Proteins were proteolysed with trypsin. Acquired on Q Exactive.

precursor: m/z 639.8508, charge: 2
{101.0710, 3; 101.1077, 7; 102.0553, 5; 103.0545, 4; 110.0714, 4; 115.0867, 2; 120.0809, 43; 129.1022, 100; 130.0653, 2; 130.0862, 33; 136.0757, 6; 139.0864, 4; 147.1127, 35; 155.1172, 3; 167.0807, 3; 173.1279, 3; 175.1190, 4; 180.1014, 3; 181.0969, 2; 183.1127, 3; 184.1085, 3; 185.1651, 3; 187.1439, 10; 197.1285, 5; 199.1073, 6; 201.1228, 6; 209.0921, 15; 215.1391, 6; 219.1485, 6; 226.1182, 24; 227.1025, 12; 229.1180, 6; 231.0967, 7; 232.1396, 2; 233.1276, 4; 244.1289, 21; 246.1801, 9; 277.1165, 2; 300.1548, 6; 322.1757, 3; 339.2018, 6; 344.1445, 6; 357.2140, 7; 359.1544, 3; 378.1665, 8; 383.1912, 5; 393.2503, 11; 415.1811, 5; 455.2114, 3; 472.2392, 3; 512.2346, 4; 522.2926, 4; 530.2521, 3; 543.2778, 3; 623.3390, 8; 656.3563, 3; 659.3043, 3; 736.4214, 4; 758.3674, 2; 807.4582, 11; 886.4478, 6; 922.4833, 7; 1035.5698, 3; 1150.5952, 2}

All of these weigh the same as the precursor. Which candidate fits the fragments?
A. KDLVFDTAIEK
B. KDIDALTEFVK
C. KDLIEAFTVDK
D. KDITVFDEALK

Pick B, KDIDALTEFVK. Per candidate, the matched b and y ions number 6 for A, 16 for B, 6 for C and 6 for D.

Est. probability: 0.99
Peak identities:
101.11  a1+
102.06  immonium E
120.08  immonium F
129.10  y1-H2O+
130.09  y1-NH3+
147.11  y1+
187.14  int(LT-CO)
197.13  int(LT-H2O)
201.12  int(DI-CO)
215.14  int(LT)
226.12  b2-H2O+
227.10  b2-NH3+
229.12  int(DI)
231.10  int(TE)
244.13  b2+
246.18  y2+
277.12  int(EF)
300.15  int(IDA)
339.20  b3-H2O+
344.14  int(DID)
357.21  b3+
378.17  int(TEF)
393.25  y3+
415.18  int(DIDA)
455.21  b4-NH3+
472.24  b4+
522.29  y4+
543.28  b5+
623.34  y5+
656.36  b6+
736.42  y6+
807.46  y7+
886.45  b8+
922.48  y8+
1035.57  y9+
1150.60  y10+